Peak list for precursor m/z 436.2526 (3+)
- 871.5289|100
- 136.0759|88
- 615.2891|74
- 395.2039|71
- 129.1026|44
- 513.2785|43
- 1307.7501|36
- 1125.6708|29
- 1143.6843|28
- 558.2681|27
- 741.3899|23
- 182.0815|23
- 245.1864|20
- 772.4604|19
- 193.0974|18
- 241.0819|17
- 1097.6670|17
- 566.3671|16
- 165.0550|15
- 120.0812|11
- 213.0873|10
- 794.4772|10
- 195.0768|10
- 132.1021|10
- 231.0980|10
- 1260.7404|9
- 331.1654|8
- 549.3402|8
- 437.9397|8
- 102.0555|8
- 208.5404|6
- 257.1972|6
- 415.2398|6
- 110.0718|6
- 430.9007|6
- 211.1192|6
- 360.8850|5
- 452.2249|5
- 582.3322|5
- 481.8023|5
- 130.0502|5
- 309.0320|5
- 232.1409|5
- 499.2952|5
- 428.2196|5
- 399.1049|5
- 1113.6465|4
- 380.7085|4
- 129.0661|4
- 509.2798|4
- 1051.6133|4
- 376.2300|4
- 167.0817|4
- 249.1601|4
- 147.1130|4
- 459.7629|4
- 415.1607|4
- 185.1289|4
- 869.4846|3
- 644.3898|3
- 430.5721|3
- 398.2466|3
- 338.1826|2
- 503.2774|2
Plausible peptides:
1. ARIGDLDKKKY [99%]
Mods: none
Molecular formula: C58H99N17O17
Calculated monoisotopic mass: 1305.7405 Da
Mass error: -3.4 ppm
Cleavages seen: 5 of 10
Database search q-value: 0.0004
Organism: Homo sapiens
Observed mass: 1305.736 Da
Order not shown by the fragments: A1-D5, L6-D7
Ions assigned: 182.0815 -> y(1)+, 566.3671 -> y(4)+, 794.4772 -> y(6)+, 513.2785 -> b(5)+, 741.3899 -> b(7)+, 869.4846 -> b(8)+, 499.2952 -> b(9)++, 1125.6708 -> b(10)+, 549.3402 -> y(4)-NH3+, 211.1192 -> b(2)-NH3+, 136.0759 -> Y immonium

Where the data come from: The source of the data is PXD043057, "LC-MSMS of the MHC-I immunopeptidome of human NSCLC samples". Sampled organism(s): Homo sapiens. Experimental condition: material: lung tumor tissue; clinical group: non-small cell lung carcinoma; extract: MHC class I immunoprecipitation (W6/32), eluted peptides. Note that the peptides were measured with no protease digestion. Acquisition instrument: orbitrap.